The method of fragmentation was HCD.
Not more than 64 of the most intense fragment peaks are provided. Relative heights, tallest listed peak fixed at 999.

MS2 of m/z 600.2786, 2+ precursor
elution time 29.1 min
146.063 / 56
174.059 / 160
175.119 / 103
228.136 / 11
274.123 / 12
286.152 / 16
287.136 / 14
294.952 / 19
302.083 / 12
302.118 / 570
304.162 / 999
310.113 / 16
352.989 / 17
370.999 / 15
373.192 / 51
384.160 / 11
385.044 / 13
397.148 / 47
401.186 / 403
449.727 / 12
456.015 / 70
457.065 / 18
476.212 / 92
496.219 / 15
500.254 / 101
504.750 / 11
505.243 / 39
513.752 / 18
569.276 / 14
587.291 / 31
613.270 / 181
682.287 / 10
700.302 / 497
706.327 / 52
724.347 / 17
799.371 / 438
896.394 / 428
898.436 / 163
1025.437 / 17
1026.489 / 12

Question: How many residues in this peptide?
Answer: 10 residues.

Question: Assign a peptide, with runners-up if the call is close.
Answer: [+42.0106]-MQVVSHGDER (very strong, 99%)

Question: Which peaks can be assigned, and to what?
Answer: 146.063 is a1, 174.059 is b1, 175.119 is y1, 228.136 is int(QV), 274.123 is a2, 286.152 is y2-18, 287.136 is y2-17, 302.118 is b2, 304.162 is y2, 310.113 is int(HGD), 373.192 is a3, 384.160 is b3-17, 397.148 is int(SHGD), 401.186 is b3, 449.727 is y8^2, 476.212 is y4, 500.254 is b4, 504.750 is y9-18^2, 505.243 is y9-17^2, 513.752 is y9^2, 569.276 is b5-18, 587.291 is b5, 613.270 is y5, 682.287 is y6-18, 700.302 is y6, 724.347 is b6, 799.371 is y7, 896.394 is b8, 898.436 is y8, 1025.437 is b9

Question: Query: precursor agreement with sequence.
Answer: Calculation gives m/z 600.2773, hence an error of +2.1 ppm.